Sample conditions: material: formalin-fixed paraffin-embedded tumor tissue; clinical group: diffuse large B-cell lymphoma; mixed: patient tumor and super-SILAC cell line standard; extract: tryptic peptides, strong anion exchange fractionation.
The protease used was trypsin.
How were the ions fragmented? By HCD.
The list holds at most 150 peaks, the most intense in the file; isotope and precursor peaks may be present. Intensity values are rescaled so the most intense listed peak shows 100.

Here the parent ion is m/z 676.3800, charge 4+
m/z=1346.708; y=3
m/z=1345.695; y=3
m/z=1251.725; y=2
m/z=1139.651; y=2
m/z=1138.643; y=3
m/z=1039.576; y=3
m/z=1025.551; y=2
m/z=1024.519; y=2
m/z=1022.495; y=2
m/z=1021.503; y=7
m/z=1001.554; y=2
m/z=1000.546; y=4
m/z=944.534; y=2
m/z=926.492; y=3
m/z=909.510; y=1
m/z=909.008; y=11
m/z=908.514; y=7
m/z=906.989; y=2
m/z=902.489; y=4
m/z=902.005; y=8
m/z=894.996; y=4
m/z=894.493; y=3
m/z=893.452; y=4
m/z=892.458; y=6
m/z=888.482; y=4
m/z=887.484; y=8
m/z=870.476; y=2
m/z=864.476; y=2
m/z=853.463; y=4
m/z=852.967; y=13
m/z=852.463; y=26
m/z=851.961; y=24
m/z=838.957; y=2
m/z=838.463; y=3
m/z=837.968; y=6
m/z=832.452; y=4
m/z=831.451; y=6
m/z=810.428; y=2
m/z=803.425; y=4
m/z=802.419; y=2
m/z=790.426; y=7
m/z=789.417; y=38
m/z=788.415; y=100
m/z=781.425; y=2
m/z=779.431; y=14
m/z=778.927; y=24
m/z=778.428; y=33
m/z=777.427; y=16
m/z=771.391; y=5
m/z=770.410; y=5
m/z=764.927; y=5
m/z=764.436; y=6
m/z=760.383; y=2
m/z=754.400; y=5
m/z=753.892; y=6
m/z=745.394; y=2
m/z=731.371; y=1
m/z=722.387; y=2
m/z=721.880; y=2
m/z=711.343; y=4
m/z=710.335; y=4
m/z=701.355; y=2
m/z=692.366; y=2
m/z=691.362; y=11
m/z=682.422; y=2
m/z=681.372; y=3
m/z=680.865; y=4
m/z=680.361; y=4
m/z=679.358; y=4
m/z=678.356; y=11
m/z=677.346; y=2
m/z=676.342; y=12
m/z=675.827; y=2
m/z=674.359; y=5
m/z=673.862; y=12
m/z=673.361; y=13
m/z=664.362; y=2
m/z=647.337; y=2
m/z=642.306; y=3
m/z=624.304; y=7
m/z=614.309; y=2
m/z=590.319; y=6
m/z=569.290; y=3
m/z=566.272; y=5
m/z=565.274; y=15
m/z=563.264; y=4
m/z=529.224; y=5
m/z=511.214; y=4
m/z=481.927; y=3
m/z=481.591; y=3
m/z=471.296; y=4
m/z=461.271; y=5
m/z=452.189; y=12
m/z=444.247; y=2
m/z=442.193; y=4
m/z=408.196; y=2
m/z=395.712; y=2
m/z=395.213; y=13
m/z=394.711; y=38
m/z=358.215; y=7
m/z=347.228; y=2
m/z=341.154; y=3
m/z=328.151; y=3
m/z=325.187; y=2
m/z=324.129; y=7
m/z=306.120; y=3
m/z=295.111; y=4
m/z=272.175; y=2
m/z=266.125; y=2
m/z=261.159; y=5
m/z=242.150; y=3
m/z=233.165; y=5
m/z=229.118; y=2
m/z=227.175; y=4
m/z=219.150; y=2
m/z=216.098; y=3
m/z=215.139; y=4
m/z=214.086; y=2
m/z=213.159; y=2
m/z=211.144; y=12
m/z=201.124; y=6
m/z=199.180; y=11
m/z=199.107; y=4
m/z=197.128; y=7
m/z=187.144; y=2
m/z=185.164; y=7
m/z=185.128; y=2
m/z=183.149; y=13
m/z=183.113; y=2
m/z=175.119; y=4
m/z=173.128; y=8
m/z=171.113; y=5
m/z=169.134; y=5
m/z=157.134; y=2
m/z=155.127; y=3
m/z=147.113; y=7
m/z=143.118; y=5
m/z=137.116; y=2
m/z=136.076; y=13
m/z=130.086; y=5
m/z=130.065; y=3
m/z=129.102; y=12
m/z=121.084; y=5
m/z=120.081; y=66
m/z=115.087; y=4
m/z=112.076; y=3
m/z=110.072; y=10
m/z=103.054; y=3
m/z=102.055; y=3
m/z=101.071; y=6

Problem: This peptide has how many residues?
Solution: The peptide is 24 residues long.

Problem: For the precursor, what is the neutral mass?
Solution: 2701.491 Da; that is (m/z − 1.00728) times 4.

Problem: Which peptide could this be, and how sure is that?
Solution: GEHQILVDEKPVPIFLVPTENSIK 99%

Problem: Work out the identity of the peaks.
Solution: 147.113 is y1, 347.228 is y3, 461.271 is y4, 590.319 is y5, 691.362 is y6, 788.415 is y7, 394.711 is y7^2+, 887.484 is y8, 444.247 is y8^2+, 324.129 is b3, 452.189 is b4, 565.274 is b5, 678.356 is b6, 777.427 is b7, 892.458 is b8, 1021.503 is b9, 673.361 is b12^2+, 721.880 is b13^2+, 481.591 is b13^3+, 778.428 is b14^2+, 851.961 is b15^2+, 129.102 is y1-H2O, 130.086 is y1-NH3, 770.410 is y7-H2O, 771.391 is y7-NH3, 306.120 is b3-H2O, 169.134 is int(PV-CO), 171.113 is int(PT-CO), 173.128 is int(SI-CO), 183.113 is int(SI-H2O), 183.149 is int(PI-CO), 185.164 is int(LV-CO), 197.128 is int(PV), 199.107 is int(PT), 199.180 is int(IL-CO), 201.124 is int(SI), 211.144 is int(PI), 213.159 is int(LV), 227.175 is int(IL), 233.165 is int(IF-CO), 242.150 is int(QI), 261.159 is int(IF), 266.125 is int(HQ), 328.151 is int(PTE), 358.215 is int(PIF), 442.193 is int(PTEN), 471.296 is int(PIFL), 529.224 is int(PTENS), 642.306 is int(PTENSI), 101.071 is Q immonium, 102.055 is E immonium, 110.072 is H immonium, 120.081 is F immonium, 121.084 is F immonium 13C, 395.213 is y7^2+ 13C, 395.712 is y7^2+ 13C2, 481.927 is b13^3+ 13C, 566.272 is b5 13C, 673.862 is b12^2+ 13C, 674.359 is b12^2+ 13C2, 679.358 is b6 13C, 692.366 is y6 13C, 722.387 is b13^2+ 13C, 778.927 is b14^2+ 13C, 779.431 is b14^2+ 13C2, 789.417 is y7 13C, 790.426 is y7 13C2, 852.463 is b15^2+ 13C, 852.967 is b15^2+ 13C2, 853.463 is b15^2+ 13C3, 888.482 is y8 13C

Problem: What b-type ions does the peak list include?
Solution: b3, b4, b5, b6, b7, b8, b9, b12, b13, b14 and b15.